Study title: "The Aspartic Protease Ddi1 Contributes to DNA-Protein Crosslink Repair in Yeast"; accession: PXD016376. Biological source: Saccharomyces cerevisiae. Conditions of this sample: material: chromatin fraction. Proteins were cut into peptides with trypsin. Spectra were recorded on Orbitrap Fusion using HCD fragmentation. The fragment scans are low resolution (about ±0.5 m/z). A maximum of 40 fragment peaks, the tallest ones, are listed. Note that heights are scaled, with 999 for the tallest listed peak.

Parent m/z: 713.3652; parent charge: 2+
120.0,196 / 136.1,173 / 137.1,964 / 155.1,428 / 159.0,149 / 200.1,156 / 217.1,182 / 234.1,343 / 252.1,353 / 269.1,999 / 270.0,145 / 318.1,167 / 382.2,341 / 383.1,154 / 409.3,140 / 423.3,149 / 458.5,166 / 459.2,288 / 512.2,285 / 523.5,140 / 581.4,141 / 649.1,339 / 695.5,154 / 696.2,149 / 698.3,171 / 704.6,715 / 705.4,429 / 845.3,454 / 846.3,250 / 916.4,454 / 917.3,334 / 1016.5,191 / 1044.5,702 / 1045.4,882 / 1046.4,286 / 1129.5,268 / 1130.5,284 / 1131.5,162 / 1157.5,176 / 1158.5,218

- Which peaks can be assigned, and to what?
  m/z 155.1: y1 +K[Label:13C(6)15N(2)]
m/z 269.1: y2 +N
m/z 382.2: y3 +I
m/z 581.4: y5 +AQ
m/z 1130.5: y9
m/z 649.1: y10++ +R[Label:13C(6)15N(4)]
m/z 512.2: b4
m/z 698.3: b5 +W
m/z 845.3: b6 +F
m/z 423.3: b6++
m/z 916.4: b7 +A
m/z 1044.5: b8 +Q
m/z 1157.5: b9 +I
m/z 137.1: y1-H2O
m/z 252.1: y2-NH3
m/z 1016.5: a8
m/z 1129.5: a9
m/z 704.6: precursor-H2O++
m/z 120.0: imm(F)
m/z 159.0: imm(W)
m/z 846.3: b6 M+1
m/z 917.3: b7 M+1
m/z 1131.5: y9 M+1

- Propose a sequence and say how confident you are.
  1. ER[Label:13C(6)15N(4)]SEWFAQINK[Label:13C(6)15N(2)] | confident

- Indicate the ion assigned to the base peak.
  The peak at m/z 269.1 comes from y2, that is, the last 2 residues (NK), charge 1+.

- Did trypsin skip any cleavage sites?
  Missed sites: 0.

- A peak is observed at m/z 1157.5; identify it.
  m/z 1157.5 is labelled b9, which refers to the first 9 residues (ERSEWFAQI), charge 1+.

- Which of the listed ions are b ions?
  b4, b5, b6, b7, b8 and b9.